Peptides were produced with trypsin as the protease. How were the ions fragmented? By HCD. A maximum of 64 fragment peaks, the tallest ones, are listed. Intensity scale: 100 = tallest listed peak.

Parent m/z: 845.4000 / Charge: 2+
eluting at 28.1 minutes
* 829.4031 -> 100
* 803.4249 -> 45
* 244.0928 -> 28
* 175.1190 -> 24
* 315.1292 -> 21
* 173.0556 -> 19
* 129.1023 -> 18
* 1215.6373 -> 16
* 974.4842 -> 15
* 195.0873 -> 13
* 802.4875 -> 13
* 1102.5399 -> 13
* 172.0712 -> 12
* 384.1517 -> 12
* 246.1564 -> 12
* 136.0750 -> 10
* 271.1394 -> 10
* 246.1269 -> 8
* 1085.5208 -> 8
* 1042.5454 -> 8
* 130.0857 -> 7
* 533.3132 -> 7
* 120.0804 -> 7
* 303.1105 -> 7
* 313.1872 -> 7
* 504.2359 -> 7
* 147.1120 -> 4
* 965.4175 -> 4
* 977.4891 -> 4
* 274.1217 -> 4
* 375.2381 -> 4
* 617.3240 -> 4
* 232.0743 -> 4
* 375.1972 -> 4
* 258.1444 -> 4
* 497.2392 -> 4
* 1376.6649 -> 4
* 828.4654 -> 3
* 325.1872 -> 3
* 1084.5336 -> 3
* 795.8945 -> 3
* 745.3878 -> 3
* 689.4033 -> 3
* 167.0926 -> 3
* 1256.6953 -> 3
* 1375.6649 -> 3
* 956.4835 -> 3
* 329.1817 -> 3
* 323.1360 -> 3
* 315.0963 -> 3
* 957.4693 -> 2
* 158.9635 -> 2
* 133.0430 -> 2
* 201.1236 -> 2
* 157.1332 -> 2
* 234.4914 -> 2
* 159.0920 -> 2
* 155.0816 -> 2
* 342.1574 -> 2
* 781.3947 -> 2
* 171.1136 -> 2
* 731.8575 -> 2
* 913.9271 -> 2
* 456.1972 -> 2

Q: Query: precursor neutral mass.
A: Applying (m/z − 1.00728) × 2 yields 1688.785 Da.

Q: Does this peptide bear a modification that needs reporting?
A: Yes. On the peptide: carbamylation on the N-terminus and carbamidomethylation on C4.

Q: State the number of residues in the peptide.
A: Peptide length = 14 residues.

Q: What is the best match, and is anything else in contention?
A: [Carbamyl]-EAAC[Carbamidomethyl]LQQTQIEEAR
How sure: 99%
Other possibilities: n/a

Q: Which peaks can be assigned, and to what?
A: 175.1190 [y1], 246.1564 [y2], 375.1972 [y3], 504.2359 [y4], 617.3240 [y5], 745.3878 [y6], 974.4842 [y8], 1102.5399 [y9], 1215.6373 [y10], 1375.6649 [y11], 173.0556 [b1], 244.0928 [b2], 315.1292 [b3], 829.4031 [y7-NH3], 956.4835 [y8-H2O], 957.4693 [y8-NH3], 1084.5336 [y9-H2O], 1085.5208 [y9-NH3], 232.0743 [int. AC[Carbamidomethyl]], 246.1269 [int. C[Carbamidomethyl]L-CO], 274.1217 [int. C[Carbamidomethyl]L], 303.1105 [int. AAC[Carbamidomethyl]], 133.0430 [immonium C(cam)], 1376.6649 [y11 13C]

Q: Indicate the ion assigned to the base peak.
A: m/z 829.4031: y7-NH3, the last 7 residues (TQIEEAR), charge 1+ after loss of ammonia.